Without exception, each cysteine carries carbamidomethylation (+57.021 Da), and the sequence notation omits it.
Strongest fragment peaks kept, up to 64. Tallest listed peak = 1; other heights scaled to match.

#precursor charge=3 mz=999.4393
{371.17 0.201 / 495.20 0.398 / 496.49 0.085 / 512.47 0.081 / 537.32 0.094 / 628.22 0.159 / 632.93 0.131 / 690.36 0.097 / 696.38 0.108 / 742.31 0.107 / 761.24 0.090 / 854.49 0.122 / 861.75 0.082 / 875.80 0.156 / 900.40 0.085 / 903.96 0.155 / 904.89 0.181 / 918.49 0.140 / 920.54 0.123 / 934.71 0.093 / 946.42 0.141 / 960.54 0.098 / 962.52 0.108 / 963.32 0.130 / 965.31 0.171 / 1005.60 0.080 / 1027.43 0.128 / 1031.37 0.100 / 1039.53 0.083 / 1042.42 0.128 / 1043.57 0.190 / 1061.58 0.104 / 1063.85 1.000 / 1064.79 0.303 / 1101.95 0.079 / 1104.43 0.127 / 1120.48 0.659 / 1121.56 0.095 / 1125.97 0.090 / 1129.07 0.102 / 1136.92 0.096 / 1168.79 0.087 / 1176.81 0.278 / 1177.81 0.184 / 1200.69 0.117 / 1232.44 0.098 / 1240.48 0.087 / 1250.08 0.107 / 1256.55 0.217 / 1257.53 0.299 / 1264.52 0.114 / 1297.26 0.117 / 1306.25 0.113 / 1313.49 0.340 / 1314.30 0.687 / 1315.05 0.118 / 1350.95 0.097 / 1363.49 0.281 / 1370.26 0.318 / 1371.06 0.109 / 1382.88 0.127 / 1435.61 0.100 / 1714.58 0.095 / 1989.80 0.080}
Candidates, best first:
1) CPINCLLGDFGPWSDCDPCIEKQSK - 0.99
Elemental formula: C127H194N34O42S4
Calculated mass: 2995.2973 Da
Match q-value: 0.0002
Protein: Complement component C6 (C6, P13671)
Position in protein: 78-102
Protein's organism: Homo sapiens
Residues whose order the peaks leave open: G8-D9, P12-D15, P18-K25
Identified fragments:
b3 371.17
y8²⁺ 495.20
b5-NH3 628.22
y10²⁺ 632.93
y11²⁺ or y17³⁺ 690.36
y14²⁺ 875.80
a8 900.40
y15²⁺ 903.96
y24³⁺ 946.42
b9 1043.57
y18²⁺ 1063.85
y9 1104.43
y19²⁺ 1120.48
y20²⁺ 1176.81
y21²⁺ 1256.55
y10 1264.52
y22²⁺ 1313.49
y23²⁺ 1370.26
b17-H2O 1989.80

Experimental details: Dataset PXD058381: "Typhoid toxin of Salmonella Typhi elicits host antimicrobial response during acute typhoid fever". The sample under study is from Homo sapiens. Sample details: material: blood plasma, immunodepleted of 14 abundant proteins. The protease used was trypsin. Instrument = LTQ Orbitrap Elite; fragmentation = CID. Fragments were measured at unit resolution, so match them within 0.5 m/z.